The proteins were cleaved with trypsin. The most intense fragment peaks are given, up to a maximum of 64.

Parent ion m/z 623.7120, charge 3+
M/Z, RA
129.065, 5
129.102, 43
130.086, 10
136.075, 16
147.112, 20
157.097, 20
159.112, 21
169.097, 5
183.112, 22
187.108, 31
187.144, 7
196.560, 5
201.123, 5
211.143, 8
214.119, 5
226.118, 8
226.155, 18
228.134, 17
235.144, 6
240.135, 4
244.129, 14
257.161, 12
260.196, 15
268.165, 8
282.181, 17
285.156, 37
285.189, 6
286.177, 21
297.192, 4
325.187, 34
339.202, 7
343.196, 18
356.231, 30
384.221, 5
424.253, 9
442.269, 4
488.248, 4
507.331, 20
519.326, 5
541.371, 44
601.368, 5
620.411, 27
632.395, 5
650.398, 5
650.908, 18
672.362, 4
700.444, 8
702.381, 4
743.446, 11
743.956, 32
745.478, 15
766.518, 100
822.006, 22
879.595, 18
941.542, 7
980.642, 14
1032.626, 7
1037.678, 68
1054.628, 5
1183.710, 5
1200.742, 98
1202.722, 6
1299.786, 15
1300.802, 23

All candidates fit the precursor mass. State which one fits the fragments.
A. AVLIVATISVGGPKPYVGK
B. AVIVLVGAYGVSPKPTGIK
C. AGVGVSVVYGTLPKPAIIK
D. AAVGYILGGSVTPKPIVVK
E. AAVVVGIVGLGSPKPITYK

C

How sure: 0.99
Explained peaks:
766.518 y7
1200.742 y11
1037.678 y10
541.371 y5
129.102 y1-H2O
285.156 b4
187.108 VS internal
356.231 a5
620.411 PKPAII internal
159.112 VS-CO internal
286.177 VSV internal
147.112 y1
157.097 GV internal
507.331 PKPAI internal
343.196 VGVS internal
226.155 PK internal
879.595 y8
282.181 PAI internal
228.134 b3
136.075 immonium Y
260.196 y2
1299.786 y12
980.642 y9
244.129 GVS internal
257.161 a4
743.446 y14^2+
130.086 y1-NH3
226.118 GVS-H2O internal
268.165 VSV-H2O internal
211.143 LP internal
187.144 y3^2+
169.097 PA internal
129.065 b2
214.119 GVG internal
1183.710 y11-NH3
384.221 b5
650.398 y12^2+
297.192 KPA internal